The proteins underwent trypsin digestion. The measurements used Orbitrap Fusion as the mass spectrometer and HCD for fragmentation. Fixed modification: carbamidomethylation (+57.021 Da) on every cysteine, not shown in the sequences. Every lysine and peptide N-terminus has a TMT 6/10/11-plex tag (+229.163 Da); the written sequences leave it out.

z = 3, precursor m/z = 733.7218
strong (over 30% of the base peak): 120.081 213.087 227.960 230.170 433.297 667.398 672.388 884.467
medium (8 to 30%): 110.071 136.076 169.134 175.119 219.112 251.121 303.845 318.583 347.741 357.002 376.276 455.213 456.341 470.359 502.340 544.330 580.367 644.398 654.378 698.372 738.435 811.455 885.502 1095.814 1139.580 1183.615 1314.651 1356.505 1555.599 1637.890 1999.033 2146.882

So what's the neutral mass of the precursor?
Mass (neutral) 2198.144 Da, computed as (m/z − 1.00728) × 3.

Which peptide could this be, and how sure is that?
  NLSQPDLEGMFASFGK (99%)

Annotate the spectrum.
120.081 = imm. F; 213.087 = internal-PD; 219.112 = internal-FA; 230.170 = tag ion; 376.276 = y1; 433.297 = y2; 455.213 = internal-PDLE; 544.330 = b3; 580.367 = y3; 654.378 = b4-H2O; 667.398 = y4; 672.388 = b4; 738.435 = y5; 884.467 = b6; 885.502 = y6; 1183.615 = b9; 1314.651 = b10

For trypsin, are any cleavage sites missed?
No, none.

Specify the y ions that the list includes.
y1, y2, y3, y4, y5 and y6.